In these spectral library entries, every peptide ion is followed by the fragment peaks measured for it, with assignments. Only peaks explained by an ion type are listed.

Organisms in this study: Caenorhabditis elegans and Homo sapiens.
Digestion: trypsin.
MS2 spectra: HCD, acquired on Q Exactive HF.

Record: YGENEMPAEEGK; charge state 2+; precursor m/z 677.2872
```
    136.076 [1000] [imm Y]
    630.310 [971] [y6+]
    221.092 [349] [b2+]
    761.348 [258] [y7+]
    147.113 [219] [y1+]
    129.102 [213] [y1-H2O+]
    204.135 [213] [y2+]
    427.183 [192] [int PAEE]
    102.055 [156] [imm E]
    333.177 [151] [y3+]
    193.097 [138] [a2+]
    298.140 [116] [int PAE]
    315.166 [113] [y3-H2O+]
    462.222 [104] [y4+]
    1004.442 [103] [y9+]
    444.209 [103] [y4-H2O+]
    130.087 [95] [y1-NH3+]
    350.134 [94] [b3+]
    1190.500 [91] [y11+]
    612.298 [90] [y6-H2O+]
    890.392 [89] [y8+]
    301.115 [73] [int GEN]
    447.152 [60] [b4-NH3+]
    533.253 [55] [y5+]
    484.205 [55] [int PAEEG]
    430.155 [53] [int GENE]
```
Posterior probability: 99%

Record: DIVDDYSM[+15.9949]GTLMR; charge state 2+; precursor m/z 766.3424
```
    201.124 [1000] [a2+]
    229.118 [618] [b2+]
    175.119 [410] [y1+]
    1089.482 [263] [y9+]
    136.076 [251] [imm Y]
    1140.503 [235] [y10-CH4SO+]
    1204.497 [157] [y10+]
    1025.470 [133] [y9-CH4SO+]
    747.385 [126] [y7-CH4SO+]
    811.381 [117] [y7+]
    974.446 [95] [y8+]
    330.128 [88] [int VDD]
    577.319 [85] [y5+]
    1072.454 [81] [y9-NH3+]
    1239.574 [80] [y11-CH4SO+]
```
Posterior probability: 95%
Lower-ranked matches: DIVDDYSMGTLM[+15.9949]R (confidence 5%)

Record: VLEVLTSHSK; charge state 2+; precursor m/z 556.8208
```
    86.097 [1000] [imm L/I]
    185.165 [494] [a2+]
    129.103 [422] [y1-H2O+]
    147.113 [395] [y1+]
    110.072 [321] [imm H]
    84.081 [264] [imm K-NH3]
    213.160 [261] [b2+]
    130.087 [245] [y1-NH3+]
    900.485 [154] [y8+]
    102.055 [129] [imm E]
    771.435 [122] [y7+]
    342.202 [113] [b3+]
    559.282 [112] [y5+]
    672.370 [100] [y6+]
    84.045 [78] [imm E-H2O]
    371.202 [70] [y3+]
    234.146 [54] [y2+]
```
Posterior probability: 99%

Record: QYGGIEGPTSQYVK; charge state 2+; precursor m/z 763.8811
```
    136.076 [1000] [imm Y]
    264.134 [996] [a2+]
    879.458 [895] [y8+]
    147.113 [869] [y1+]
    389.145 [738] [b4-NH3+]
    1008.503 [638] [y9+]
    332.124 [625] [b3-NH3+]
    129.103 [591] [y1-H2O+]
    1235.625 [477] [y12+]
    130.087 [451] [y1-NH3+]
    754.877 [395] [prec-H2O++]
    822.441 [342] [y7+]
    292.130 [313] [b2+]
    990.493 [301] [y9-H2O+]
    275.101 [255] [b2-NH3+]
    246.181 [252] [y2+]
    143.118 [243] [int GI-CO]
    409.246 [236] [y3+]
    228.135 [219] [int GGI]
    388.161 [213] [b4-H2O+]
    624.340 [210] [y5+]
    274.118 [199] [b2-H2O+]
    630.292 [190] [b6-H2O+]
    171.113 [185] [int GI]
    187.072 [181] [int EG]
    1100.505 [172] [b11-H2O+]
    216.098 [167] [int SQ]
    755.361 [146] [prec-NH3++]
    537.297 [131] [y4+]
    502.228 [129] [b5-NH3+]
    406.170 [123] [b4+]
    501.239 [119] [b5-H2O+]
    1178.587 [117] [y11+]
    243.133 [117] [int IE]
    349.148 [113] [b3+]
```
Posterior probability: 99%

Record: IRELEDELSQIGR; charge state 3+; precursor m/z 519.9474
```
    560.316 [1000] [y5+]
    756.390 [658] [b6+]
    885.433 [646] [b7+]
    345.224 [348] [y3+]
    175.119 [295] [y1+]
    232.141 [243] [y2+]
    473.283 [237] [y4+]
    216.098 [209] [int SQ]
    673.399 [189] [y6+]
    857.436 [169] [a7+]
    641.364 [143] [b5+]
    456.256 [143] [y4-NH3+]
    245.076 [133] [int ED]
    543.289 [112] [y5-NH3+]
    512.322 [110] [b4+]
    158.092 [106] [y1-NH3+]
    328.198 [93] [y3-NH3+]
    215.113 [86] [y2-NH3+]
    253.165 [80] [b2-NH3+]
    201.124 [78] [int LS]
    399.236 [64] [b3+]
    217.082 [63] [int ED-CO]
    613.369 [60] [a5+]
    127.087 [60] [b2-NH3++]
    173.129 [59] [int LS-CO]
    227.066 [57] [int ED-H2O]
    998.514 [57] [b8+]
    143.118 [55] [int IG-CO]
    270.191 [53] [b2+]
    970.515 [51] [a8+]
    455.273 [51] [y4-H2O+]
    329.181 [47] [int LSQ]
    183.113 [46] [int LS-H2O]
    171.113 [45] [int IG]
```
Posterior probability: 99%

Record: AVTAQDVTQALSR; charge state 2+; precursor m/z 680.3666
```
    889.475 [1000] [y8+]
    143.118 [971] [a2+]
    171.113 [884] [b2+]
    675.379 [854] [y6+]
    1017.534 [699] [y9+]
    774.448 [542] [y7+]
    254.150 [463] [b3-H2O+]
    1189.617 [422] [y11+]
    1088.570 [418] [y10+]
    272.160 [411] [b3+]
    173.092 [337] [int TA]
    145.097 [323] [int TA-CO]
    262.151 [310] [y2+]
    325.187 [294] [b4-H2O+]
    446.273 [259] [y4+]
    574.330 [257] [y5+]
    101.071 [234] [imm Q]
    500.265 [214] [y9-H2O++]
    1000.509 [200] [y9-NH3+]
    244.093 [191] [int QD]
    301.151 [182] [int TAQ]
    175.119 [180] [y1+]
    375.235 [157] [y3+]
    416.179 [142] [int TAQD]
    200.104 [138] [int AQ]
    315.129 [104] [int AQD]
    343.198 [88] [b4+]
    201.125 [73] [int VT]
    999.527 [65] [y9-H2O+]
    155.082 [58] [int TA-H2O]
    183.113 [46] [int VT-H2O]
    1172.601 [41] [y11-NH3+]
    230.114 [39] [int TQ]
    509.275 [38] [y9++]
    557.305 [38] [y5-NH3+]
    1171.615 [37] [y11-H2O+]
    245.125 [35] [y2-NH3+]
    283.141 [33] [int TAQ-H2O]
    343.160 [33] [int QDV]
```
Posterior probability: 99%